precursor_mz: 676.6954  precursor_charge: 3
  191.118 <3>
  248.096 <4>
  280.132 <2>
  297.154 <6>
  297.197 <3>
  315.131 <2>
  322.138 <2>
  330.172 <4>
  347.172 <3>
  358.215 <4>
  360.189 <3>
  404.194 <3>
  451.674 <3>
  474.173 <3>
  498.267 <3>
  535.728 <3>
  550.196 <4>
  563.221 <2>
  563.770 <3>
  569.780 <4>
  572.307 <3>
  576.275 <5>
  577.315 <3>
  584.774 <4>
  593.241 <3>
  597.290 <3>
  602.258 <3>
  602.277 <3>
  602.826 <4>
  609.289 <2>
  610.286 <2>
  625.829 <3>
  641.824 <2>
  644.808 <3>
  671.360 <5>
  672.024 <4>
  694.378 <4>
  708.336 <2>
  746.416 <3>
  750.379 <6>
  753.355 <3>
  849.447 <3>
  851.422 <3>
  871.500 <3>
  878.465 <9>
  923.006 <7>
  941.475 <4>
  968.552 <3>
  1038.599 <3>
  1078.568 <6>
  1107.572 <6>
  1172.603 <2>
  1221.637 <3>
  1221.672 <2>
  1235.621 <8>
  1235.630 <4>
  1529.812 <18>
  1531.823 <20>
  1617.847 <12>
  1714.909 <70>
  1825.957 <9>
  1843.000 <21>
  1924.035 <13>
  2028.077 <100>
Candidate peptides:
  NAKPSPVVEEVIRDFAEK	confident, 99%
Elemental formula: C90H146N24O29
Precursor error: -2.2 ppm
Explained intensity: 56%
Cleavages seen: 9 of 17
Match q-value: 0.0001
Source protein: Multifunctional fatty acid oxidation complex subunit alpha FadJ (fadJ, A0A0H3CEI3)
Taxon: Caulobacter vibrioides
Residues whose order the peaks leave open: N1-A2, P6-V7, E9-V11, I12-R13, D14-E17
Fragment matches: {"297.154": "b3-NH3", "330.172": "y3-NH3", "498.267": "b5", "572.307": "y15+++", "577.315": "b6-H2O", "609.289": "y5", "694.378": "b7", "849.447": "y15-NH3++", "878.465": "y7", "941.475": "b17++", "1235.630": "y10", "1617.847": "y14", "1714.909": "y15", "1825.957": "y16-NH3", "1843.000": "y16", "2028.077": "precursor"}

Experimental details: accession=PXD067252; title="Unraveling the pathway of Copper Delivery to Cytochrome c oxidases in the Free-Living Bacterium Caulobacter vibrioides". The sample derives from Caulobacter vibrioides NA1000. Conditions of this sample: strain: NA1000; material: whole cells. Cleavage enzyme: trypsin. Instrument used: timsTOF Pro.